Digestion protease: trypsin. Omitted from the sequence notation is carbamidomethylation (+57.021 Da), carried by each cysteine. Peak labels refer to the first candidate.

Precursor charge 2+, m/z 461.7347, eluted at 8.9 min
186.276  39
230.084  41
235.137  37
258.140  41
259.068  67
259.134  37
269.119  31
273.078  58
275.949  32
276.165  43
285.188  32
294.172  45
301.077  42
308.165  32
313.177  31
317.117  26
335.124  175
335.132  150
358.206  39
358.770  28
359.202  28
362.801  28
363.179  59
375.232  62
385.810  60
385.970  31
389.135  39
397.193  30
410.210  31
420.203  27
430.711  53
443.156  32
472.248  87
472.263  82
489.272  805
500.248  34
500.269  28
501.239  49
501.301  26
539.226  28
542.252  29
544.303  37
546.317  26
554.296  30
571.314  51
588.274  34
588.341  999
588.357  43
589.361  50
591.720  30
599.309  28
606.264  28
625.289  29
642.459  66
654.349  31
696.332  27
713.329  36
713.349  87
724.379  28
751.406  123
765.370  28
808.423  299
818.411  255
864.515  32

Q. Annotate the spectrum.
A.
276.165	y2
375.232	y3
489.272	y4
588.341	y5
751.406	y6
808.423	y7
335.132	b3
259.134	y2-NH3
358.206	y3-NH3
472.248	y4-NH3
571.314	y5-NH3

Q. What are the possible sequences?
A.
1. NGYVNVTR [near certain, 99%]